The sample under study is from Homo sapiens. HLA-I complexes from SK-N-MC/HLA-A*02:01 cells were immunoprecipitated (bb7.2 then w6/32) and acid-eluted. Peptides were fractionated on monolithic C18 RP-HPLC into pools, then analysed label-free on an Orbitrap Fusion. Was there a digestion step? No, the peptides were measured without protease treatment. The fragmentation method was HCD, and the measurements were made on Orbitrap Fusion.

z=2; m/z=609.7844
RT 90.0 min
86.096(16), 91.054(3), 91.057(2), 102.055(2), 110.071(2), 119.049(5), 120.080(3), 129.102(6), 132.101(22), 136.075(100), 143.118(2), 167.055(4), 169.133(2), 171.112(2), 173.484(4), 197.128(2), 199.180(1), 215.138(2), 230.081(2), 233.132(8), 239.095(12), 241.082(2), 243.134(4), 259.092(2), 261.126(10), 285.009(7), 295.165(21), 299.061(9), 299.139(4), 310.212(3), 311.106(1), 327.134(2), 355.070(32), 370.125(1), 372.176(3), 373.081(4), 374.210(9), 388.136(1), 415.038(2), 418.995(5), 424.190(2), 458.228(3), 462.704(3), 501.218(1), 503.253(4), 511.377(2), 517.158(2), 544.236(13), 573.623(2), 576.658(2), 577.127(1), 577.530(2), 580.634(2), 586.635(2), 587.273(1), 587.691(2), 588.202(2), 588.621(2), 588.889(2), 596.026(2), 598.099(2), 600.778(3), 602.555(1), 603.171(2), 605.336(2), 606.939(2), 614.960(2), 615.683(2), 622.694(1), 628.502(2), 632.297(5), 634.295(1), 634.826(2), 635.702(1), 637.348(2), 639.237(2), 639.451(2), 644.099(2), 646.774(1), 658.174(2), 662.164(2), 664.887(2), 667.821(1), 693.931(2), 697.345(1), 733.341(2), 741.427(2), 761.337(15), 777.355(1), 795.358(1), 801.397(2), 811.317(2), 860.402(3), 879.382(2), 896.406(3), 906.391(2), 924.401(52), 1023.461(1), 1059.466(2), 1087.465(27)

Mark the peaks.
m/z 132.10: y1
m/z 295.17: y2
m/z 458.23: y3
m/z 587.27: y4
m/z 261.13: b2
m/z 374.21: b3
m/z 503.25: b4
m/z 632.30: b5
m/z 761.34: b6
m/z 924.40: b7
m/z 1087.47: b8
m/z 197.13: b2-CH4SO
m/z 310.21: b3-CH4SO
m/z 860.40: b7-CH4SO
m/z 906.39: b7-H2O
m/z 1023.46: b8-CH4SO
m/z 233.13: a2
m/z 733.34: a6
m/z 896.41: a7
m/z 1059.47: a8
m/z 600.78: precursor-H2O²⁺
m/z 215.14: internal LE-CO
m/z 241.08: internal EE-H2O
m/z 243.13: internal LE
m/z 259.09: internal EE
m/z 299.14: internal YY-CO
m/z 327.13: internal YY
m/z 370.13: internal EEE-H2O
m/z 372.18: internal LEE
m/z 388.14: internal EEE
m/z 501.22: internal LEEE
m/z 86.10: imm L/I
m/z 102.06: imm E
m/z 136.08: imm Y

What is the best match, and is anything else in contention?
M[+15.9949]LLEEEYYL
Match confidence: confident

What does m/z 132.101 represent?
That peak, m/z 132.101, is y1: the last residue (L), charge 1+.